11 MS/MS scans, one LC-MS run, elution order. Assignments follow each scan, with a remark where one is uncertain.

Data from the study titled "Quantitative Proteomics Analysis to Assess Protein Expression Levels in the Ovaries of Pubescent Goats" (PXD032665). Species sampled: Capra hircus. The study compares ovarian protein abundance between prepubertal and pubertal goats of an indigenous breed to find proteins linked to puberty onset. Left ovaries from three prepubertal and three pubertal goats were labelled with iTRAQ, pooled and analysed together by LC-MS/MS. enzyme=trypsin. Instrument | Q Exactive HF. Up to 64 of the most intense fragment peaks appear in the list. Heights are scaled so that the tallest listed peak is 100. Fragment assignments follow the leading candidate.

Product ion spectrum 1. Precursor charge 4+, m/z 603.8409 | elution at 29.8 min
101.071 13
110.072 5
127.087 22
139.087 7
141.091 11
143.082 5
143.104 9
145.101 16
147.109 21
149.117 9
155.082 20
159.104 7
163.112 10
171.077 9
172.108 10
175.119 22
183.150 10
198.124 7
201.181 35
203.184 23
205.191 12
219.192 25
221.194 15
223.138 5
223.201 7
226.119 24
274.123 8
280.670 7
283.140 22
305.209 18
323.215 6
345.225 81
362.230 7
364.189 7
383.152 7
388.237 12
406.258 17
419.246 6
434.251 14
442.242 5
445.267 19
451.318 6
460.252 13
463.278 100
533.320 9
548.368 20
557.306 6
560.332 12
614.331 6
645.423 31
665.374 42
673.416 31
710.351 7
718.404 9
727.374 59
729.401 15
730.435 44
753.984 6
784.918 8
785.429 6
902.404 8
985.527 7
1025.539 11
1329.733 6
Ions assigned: y_1 +R = 175.119, y_3 +GL = 345.225, y_4 +D = 460.252, y_5 +P = 557.306, y_6 +G = 614.331, y_7 +P[Oxidation] = 727.374, y_7++ = 364.189, y_10 +P[Oxidation]GK[iTRAQ8plex] = 1329.733, y_10++ = 665.374, y_12++ +GA = 729.401, b_1 +[iTRAQ8plex]-T = 406.258, b_2 +G = 463.278, b_3 +P = 560.332, b_4 +I = 673.416, b_5 +G = 730.435, y_4-H2O = 442.242, y_7-NH3 = 710.351, y_13-NH3++ = 784.918, b_2-H2O = 445.267, a_4 = 645.423, internal GP-CO = 127.087, internal P[Oxidation]G-CO = 143.082, internal GP = 155.082, internal P[Oxidation]G = 171.077, internal PQ-CO = 198.124, internal PQ = 226.119, internal GPQ = 283.140, internal P[Oxidation]GPD = 383.152, immonium Q = 101.071
Possible sequences:
1) [iTRAQ8plex]-TGPIGPQGAP[Oxidation]GK[iTRAQ8plex]P[Oxidation]GPDGLR	75%

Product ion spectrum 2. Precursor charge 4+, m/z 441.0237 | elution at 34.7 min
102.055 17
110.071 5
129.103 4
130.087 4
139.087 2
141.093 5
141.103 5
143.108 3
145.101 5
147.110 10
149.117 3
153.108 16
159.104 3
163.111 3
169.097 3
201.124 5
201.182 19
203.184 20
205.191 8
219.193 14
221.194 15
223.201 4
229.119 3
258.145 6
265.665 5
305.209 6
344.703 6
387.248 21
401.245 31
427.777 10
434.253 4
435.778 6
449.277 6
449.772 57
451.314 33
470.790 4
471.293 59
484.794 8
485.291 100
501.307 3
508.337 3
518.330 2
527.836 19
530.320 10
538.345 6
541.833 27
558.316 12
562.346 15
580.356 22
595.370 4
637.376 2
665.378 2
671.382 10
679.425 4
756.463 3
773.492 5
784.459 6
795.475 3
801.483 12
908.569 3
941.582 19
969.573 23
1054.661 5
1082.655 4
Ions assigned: y_1 +K[iTRAQ8plex] = 451.314, y_2 +E = 580.356, y_3 +V = 679.425, b_2 +[iTRAQ8plex]-GR = 518.330, b_4++ +P[Oxidation]G = 344.703, b_5 +L = 801.483, b_5++ = 401.245, b_6++ +P = 449.772, b_7 +A = 969.573, b_7++ = 485.291, b_8 +L = 1082.655, b_8++ = 541.833, y_2-H2O = 562.346, b_2-NH3 = 501.307, b_5-NH3 = 784.459, a_5 = 773.492, a_7 = 941.582, a_8 = 1054.661, internal PA-CO = 141.103, internal PA = 169.097, internal VE-CO = 201.124, internal VE = 229.119, immonium E = 102.055, tag ion = 305.209
Possible sequences:
1) [iTRAQ8plex]-GRP[Oxidation]GLPALVEK[iTRAQ8plex]	75%

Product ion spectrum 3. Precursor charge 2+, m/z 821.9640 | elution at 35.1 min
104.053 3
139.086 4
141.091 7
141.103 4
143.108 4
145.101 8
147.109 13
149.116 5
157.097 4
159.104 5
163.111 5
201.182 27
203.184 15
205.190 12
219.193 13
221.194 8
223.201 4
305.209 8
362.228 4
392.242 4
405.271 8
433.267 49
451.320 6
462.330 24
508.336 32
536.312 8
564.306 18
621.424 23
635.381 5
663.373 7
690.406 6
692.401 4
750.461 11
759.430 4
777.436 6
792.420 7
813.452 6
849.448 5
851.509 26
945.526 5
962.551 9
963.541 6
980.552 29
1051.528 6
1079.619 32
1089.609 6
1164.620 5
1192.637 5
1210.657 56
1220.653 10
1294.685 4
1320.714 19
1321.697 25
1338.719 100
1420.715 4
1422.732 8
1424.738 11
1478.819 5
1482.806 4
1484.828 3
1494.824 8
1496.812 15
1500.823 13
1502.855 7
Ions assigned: none made
Possible sequences: none found

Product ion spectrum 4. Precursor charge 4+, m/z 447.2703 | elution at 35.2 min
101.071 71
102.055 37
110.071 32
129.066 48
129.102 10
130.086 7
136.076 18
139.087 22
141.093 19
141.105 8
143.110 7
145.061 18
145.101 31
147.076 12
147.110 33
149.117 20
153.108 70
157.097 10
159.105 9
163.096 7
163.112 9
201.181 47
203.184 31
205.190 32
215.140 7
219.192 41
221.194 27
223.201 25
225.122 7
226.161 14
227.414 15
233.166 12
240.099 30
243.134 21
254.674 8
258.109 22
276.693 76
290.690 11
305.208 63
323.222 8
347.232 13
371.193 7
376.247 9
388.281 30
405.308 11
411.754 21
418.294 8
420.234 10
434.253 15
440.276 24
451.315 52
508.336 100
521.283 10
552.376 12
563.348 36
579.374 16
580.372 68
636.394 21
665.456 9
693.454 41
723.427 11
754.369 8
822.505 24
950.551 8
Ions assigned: y_1 +K[iTRAQ8plex] = 451.315, y_1++ = 226.161, y_2 +G = 508.336, y_2++ = 254.674, y_3 +A = 579.374, y_4 +G = 636.394, y_5 +S = 723.427, b_2 +K[iTRAQ8plex]F = 580.372, b_2++ = 290.690, b_3 +L = 693.454, b_3++ = 347.232, b_4 +E = 822.505, b_4++ = 411.754, b_5 +Q = 950.551, b_2-NH3 = 563.348, a_1 = 405.308, a_2 = 552.376, a_3 = 665.456, internal LEQ = 371.193, immonium Q = 101.071, immonium E = 102.055, tag ion = 305.208
Possible sequences:
1) K[iTRAQ8plex]FLEQLSGAGK[iTRAQ8plex]	95%
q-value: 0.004

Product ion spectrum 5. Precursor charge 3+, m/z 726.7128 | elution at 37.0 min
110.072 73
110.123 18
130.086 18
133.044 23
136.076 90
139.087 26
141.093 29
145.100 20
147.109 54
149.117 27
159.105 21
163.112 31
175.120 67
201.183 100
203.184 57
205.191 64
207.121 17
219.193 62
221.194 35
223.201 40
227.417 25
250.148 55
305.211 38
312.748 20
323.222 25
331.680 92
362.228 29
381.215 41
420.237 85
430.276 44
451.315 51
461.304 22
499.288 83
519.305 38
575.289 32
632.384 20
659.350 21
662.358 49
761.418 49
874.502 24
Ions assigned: y_1 +K[iTRAQ8plex] = 451.315, b_1 +[iTRAQ8plex]-G = 362.228, b_2 +H = 499.288, b_2++ = 250.148, b_3 +Y = 662.358, b_3++ = 331.680, b_4 +V = 761.418, b_4++ = 381.215, b_5 +L = 874.502, b_7++ +C[Carbamidomethyl]D = 575.289, immonium H = 110.072, immonium Y = 136.076, tag ion = 305.211
Possible sequences:
1) [iTRAQ8plex]-GHYVLC[Carbamidomethyl]DFGSATNK[iTRAQ8plex] picked at isotope +1	95%
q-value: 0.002

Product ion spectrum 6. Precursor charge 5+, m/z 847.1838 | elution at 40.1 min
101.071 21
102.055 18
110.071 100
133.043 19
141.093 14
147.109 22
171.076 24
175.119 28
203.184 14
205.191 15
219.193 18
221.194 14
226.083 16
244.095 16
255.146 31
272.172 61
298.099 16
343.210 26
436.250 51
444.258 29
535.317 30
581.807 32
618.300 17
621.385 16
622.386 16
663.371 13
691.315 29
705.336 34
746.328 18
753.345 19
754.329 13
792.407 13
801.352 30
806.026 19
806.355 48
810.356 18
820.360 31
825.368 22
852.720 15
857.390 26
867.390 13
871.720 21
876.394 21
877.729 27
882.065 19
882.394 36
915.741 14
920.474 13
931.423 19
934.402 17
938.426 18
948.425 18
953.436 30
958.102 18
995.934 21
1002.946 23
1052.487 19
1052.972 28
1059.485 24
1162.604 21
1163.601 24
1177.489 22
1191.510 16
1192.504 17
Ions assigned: y_1 +R = 175.119, y_2 +P = 272.172, y_3 +A = 343.210, y_4 +T = 444.258, y_6 +SC[Carbamidomethyl] = 691.315, y_7 +D = 806.355, y_8 +Q = 934.402, y_10 +NE = 1177.489, b_1 +[iTRAQ8plex]-M = 436.250, b_2 +V = 535.317, b_3 +Q = 663.371, b_4 +E = 792.407, b_5 +Q = 920.474, b_9++ = 753.345, b_12++ +QLE = 938.426, b_13++ +E = 1002.946, b_14++ +L = 1059.485, b_19+++ = 882.065, y_2-NH3 = 255.146, internal NE-H2O = 226.083, internal NE = 244.095, immonium Q = 101.071, immonium E = 102.055, immonium H = 110.071, immonium C(cam) = 133.043, b_19+++ isotope = 882.394
Possible sequences:
1) [iTRAQ8plex]-MVQEQC[Carbamidomethyl]C[Propionamide]HNQLEELHC[Carbamidomethyl]ATGINLANEQDSC[Carbamidomethyl]TAPR	70%

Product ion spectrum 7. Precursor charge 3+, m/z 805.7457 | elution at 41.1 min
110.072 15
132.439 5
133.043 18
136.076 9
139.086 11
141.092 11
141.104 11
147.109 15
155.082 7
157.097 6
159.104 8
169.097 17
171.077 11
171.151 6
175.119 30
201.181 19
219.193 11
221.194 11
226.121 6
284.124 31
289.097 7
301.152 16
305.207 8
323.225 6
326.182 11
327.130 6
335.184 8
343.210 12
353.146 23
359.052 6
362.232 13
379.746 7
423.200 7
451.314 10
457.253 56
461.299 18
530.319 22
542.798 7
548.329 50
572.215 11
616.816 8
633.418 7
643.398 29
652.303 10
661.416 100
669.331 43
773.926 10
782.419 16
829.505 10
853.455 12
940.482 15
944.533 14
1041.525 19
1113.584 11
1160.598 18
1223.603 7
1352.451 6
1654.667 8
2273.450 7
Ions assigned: y_1 +R = 175.119, y_3 +PA = 343.210, y_4 +N = 457.253, y_6 +PD = 669.331, y_7 +L = 782.419, y_8 +A = 853.455, y_9 +S = 940.482, y_10 +T = 1041.525, b_1 +[iTRAQ8plex]-G = 362.232, b_2 +V = 461.299, b_3 +S = 548.329, b_4 +I = 661.416, b_6 +PA = 829.505, b_7 +D = 944.533, y_3-NH3 = 326.182, y_6-NH3 = 652.303, y_13-NH3 = 1223.603, b_3-H2O = 530.319, b_4-H2O = 643.398, a_4 = 633.418, internal PA-CO = 141.104, internal PA = 169.097, internal PAD = 284.124, internal C[Carbamidomethyl]AG = 289.097, internal GAAT = 301.152, internal PDN = 327.130, internal PADC[Carbamidomethyl]AG = 572.215, immonium C(cam) = 133.043
Possible sequences:
1) [iTRAQ8plex]-GVSIPADC[Carbamidomethyl]AGAATSALPDNPAR	99%
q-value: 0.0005 | From protein: Ran-binding protein 3 (RANBP3, A0A8C2PGY0) | Termini: one end was not made by the enzyme

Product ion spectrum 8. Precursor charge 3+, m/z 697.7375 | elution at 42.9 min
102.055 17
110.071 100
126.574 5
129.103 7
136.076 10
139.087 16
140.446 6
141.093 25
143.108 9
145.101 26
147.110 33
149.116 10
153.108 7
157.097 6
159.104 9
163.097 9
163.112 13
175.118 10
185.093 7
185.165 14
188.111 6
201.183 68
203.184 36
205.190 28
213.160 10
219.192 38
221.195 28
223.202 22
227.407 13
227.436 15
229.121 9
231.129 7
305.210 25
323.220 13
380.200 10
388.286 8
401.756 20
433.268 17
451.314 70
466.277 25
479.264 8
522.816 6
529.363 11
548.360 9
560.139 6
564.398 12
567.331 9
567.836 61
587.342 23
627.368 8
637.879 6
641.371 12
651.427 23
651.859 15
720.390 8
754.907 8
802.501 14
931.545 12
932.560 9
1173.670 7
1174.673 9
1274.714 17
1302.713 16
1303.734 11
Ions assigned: y_1 +K[iTRAQ8plex] = 451.314, y_2 +I = 564.398, y_3 +S = 651.427, b_4 = 802.501, b_4++ = 401.756, b_5 +E = 931.545, b_5++ = 466.277, b_6++ +I = 522.816, b_7 +E = 1173.670, b_7++ = 587.342, b_8 +E = 1302.713, b_8++ = 651.859, b_9++ +H = 720.390, b_10-H2O++ = 754.907, a_8 = 1274.714, immonium E = 102.055, immonium H = 110.071, tag ion = 305.210, b_7 isotope = 1174.673
Possible sequences:
1) [iTRAQ8plex]-RILDEIEEHSIK[iTRAQ8plex] picked at isotope +1	99%
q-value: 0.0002 | From protein: Septin (SEPTIN2, A0A452G8J5)

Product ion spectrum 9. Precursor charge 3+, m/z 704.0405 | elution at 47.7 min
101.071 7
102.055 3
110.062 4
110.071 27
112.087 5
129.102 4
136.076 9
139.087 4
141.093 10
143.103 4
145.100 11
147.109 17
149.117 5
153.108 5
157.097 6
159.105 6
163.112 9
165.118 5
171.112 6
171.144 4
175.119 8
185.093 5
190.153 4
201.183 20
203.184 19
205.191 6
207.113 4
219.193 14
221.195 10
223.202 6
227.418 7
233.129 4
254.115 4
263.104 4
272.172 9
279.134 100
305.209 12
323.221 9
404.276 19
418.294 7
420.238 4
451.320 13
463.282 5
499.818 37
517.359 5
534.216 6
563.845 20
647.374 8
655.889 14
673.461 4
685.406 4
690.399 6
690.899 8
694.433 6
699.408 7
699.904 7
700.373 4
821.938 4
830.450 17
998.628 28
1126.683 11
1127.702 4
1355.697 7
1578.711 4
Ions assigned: y_2 +PY = 279.134, b_1 +[iTRAQ8plex]-V = 404.276, b_2 +I = 517.359, b_3 +R = 673.461, b_6 +PLD = 998.628, b_6++ = 499.818, b_7 +Q = 1126.683, b_7++ = 563.845, b_9++ +PS = 655.889, b_10++ +S = 699.408, b_12++ +FD = 830.450, b_9-NH3++ = 647.374, b_10-H2O++ = 690.399, b_10-NH3++ = 690.899, b_12-NH3++ = 821.938, internal PS-CO = 157.097, internal PS = 185.093, internal FD = 263.104, internal PSSFD = 534.216, immonium Q = 101.071, immonium R-NH3 = 112.087, immonium Y = 136.076, tag ion = 305.209, b_10++ isotope = 699.904
Possible sequences:
1) [iTRAQ8plex]-VIRPLDQPSSFDATPY	99%
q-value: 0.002 | Termini: one end was not made by the enzyme

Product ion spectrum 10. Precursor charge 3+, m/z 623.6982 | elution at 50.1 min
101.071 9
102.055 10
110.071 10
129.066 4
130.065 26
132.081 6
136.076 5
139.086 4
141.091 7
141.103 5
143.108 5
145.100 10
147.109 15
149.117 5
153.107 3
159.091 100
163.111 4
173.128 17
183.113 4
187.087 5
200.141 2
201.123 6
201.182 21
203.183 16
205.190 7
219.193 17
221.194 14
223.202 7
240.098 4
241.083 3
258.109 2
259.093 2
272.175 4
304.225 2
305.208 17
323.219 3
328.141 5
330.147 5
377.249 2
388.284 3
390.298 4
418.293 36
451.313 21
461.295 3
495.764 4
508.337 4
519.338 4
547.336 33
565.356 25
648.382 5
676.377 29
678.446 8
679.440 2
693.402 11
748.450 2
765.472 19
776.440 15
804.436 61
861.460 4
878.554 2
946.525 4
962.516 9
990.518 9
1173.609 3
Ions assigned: y_1 +K[iTRAQ8plex] = 451.313, y_2 +N = 565.356, y_3 +L = 678.446, y_4 +S = 765.472, y_5 +L = 878.554, b_1 +[iTRAQ8plex]-L = 418.293, b_2 +E = 547.336, b_3 +E = 676.377, b_4 +Q = 804.436, b_5 +W = 990.518, y_4-NH3 = 748.450, b_7-NH3 = 1173.609, a_1 = 390.298, a_2 = 519.338, a_3 = 648.382, a_4 = 776.440, a_5 = 962.516, internal LS-CO = 173.128, internal LS-H2O = 183.113, internal LS = 201.123, internal EQ-H2O = 240.098, internal EQ = 258.109, internal EE = 259.093, immonium Q = 101.071, immonium E = 102.055, immonium W = 159.091, tag ion = 305.208
Possible sequences:
1) [iTRAQ8plex]-LEEQWLSLNK[iTRAQ8plex] picked at isotope +1	99%
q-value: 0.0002 | From protein: Nesprin-2 (SYNE2, A0A452F2C5)

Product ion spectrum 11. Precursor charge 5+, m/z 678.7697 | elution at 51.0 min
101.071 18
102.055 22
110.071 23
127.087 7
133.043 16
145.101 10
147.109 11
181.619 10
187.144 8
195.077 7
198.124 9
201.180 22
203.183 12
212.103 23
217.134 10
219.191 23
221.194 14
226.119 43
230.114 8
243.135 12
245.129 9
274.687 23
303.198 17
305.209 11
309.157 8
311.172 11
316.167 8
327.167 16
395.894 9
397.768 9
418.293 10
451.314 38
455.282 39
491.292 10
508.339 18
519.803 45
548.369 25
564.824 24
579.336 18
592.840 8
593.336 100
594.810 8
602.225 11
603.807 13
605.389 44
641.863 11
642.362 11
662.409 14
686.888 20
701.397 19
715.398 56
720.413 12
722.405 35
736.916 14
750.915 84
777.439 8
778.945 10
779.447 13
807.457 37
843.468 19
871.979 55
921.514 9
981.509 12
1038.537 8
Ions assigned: y_1 +K[iTRAQ8plex] = 451.314, y_2 +P = 548.369, y_2++ = 274.687, y_3 +G = 605.389, y_3++ = 303.198, y_4 +D = 720.413, y_8++ = 603.807, b_2++ +[iTRAQ8plex]-K[iTRAQ8plex]D[Carbamidomethyl] = 455.282, b_3++ +E = 519.803, b_4++ +F = 593.336, b_5++ +P = 641.863, b_6++ +F = 715.398, b_7++ +A = 750.915, b_8++ +L = 807.457, b_9++ +E = 871.979, b_10++ +V = 921.514, internal PQ-CO = 198.124, internal QT-H2O = 212.103, internal FP-CO = 217.134, internal PQ = 226.119, internal QT = 230.114, internal LE = 243.135, internal FP = 245.129, internal PQT-H2O = 309.157, internal PQT = 327.167, internal PQTC[Carbamidomethyl]D = 602.225, immonium Q = 101.071, immonium E = 102.055, immonium C(cam) = 133.043, tag ion = 305.209, b_5++ isotope = 642.362
Possible sequences:
1) [iTRAQ8plex]-K[iTRAQ8plex]D[Carbamidomethyl]EFPFALEVQTLPQTC[Carbamidomethyl]DGPK[iTRAQ8plex]	70%